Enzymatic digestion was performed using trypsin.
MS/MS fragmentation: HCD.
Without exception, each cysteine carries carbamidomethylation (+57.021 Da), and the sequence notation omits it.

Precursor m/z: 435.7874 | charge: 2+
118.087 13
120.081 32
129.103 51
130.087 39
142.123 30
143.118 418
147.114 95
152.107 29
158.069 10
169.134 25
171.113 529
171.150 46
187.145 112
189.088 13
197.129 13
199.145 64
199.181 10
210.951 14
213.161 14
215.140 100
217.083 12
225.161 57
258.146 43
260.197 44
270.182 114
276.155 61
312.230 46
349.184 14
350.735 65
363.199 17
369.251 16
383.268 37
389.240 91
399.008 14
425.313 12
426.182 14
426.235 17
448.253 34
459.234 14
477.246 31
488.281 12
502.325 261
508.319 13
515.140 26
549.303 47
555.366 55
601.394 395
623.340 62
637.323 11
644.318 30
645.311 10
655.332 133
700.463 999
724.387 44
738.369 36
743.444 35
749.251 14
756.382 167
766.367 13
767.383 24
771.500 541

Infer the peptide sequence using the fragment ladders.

The precursor, m/z 435.7874 with charge state 2+, has neutral mass 869.560 Da.

We read the y series from the C-terminus, starting from water plus a proton (19.018):
y1 147.114: +128.096 = K
y2 276.155: +129.041 = tentatively E
y3 389.240: +113.085 = L/I
y4 502.325: +113.085 = L/I
y5 601.394: +99.069 = V
y6 700.463: +99.069 = V
y7 771.500: +71.037 = A
Between the last y ion and the whole peptide (MH+): 99.07 = V

b fragments, read from the N-terminus, starting with one proton (1.007):
b2 171.113: +170.106 = a gap that could be A + V, or G + L/I
b3 270.182: +99.069 = V
b4 369.251: +99.069 = V

The steps fix VAVVLL[129.041 Da]K, where a mass stands for residues that they leave open. Leu and Ile weigh the same, so both are written L.

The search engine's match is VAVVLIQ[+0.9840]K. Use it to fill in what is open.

129.041 = Q[+0.9840] (calculated 129.043)
The whole peptide comes to 869.559 Da, against 869.560 measured.

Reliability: 99%
Explained peaks:
129.103,y1-18
130.087,y1-17
143.118,a2
147.114,y1
171.113,b2
171.150,VV-28 internal
199.145,VV internal
213.161,VL internal
258.146,y2-18
270.182,b3
276.155,y2
312.230,VVL internal
350.735,y6(2+)
369.251,b4
383.268,AVVL internal
389.240,y3
425.313,VVLI internal
502.325,y4
601.394,y5
700.463,y6
771.500,y7